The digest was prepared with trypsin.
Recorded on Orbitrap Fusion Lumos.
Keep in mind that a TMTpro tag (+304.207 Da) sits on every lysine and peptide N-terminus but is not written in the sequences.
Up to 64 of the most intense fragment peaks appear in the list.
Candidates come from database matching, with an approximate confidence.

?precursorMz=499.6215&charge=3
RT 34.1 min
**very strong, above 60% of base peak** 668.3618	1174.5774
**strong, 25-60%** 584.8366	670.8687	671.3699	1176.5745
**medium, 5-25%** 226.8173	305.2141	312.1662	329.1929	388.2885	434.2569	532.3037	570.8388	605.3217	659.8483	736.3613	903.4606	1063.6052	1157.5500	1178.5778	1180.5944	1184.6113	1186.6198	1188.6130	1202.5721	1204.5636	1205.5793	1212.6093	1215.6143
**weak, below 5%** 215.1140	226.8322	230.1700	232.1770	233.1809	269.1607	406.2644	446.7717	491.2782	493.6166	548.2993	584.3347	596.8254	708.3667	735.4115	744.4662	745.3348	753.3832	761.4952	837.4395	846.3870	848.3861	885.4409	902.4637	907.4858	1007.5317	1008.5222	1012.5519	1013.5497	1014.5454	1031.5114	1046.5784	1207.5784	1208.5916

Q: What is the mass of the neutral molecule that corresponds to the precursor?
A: 1495.843 Da, from (m/z − 1.00728) × 3.

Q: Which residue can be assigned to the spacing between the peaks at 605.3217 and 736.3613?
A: The gap comes to 131.0396. The residue that fits is methionine (M), residue mass 131.0405.

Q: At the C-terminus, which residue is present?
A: Residue: arginine (R).

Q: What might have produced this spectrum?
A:
* EGGGMKPGR, probability 0.99

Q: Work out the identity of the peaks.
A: y2-17 (215.1140), cleaved tag (305.2141), y3-17 (312.1662), y3 (329.1929), a1 (406.2644), b1 (434.2569), y5^2+ (446.7717), b2 (491.2782), p-18^3+ (493.6166), y8^2+ (532.3037), b3 (548.2993), b6^2+ (584.8366), b4 (605.3217), a5 (708.3667), b5 (736.3613), y4-17 (744.4662), y4 (761.4952), y8-17 (1046.5784), y8 (1063.6052)

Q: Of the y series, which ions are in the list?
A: y3, y4, y5 and y8.

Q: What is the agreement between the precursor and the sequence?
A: Error in ppm: 0.0 (calculated m/z 499.6215).

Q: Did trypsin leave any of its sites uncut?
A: It has none.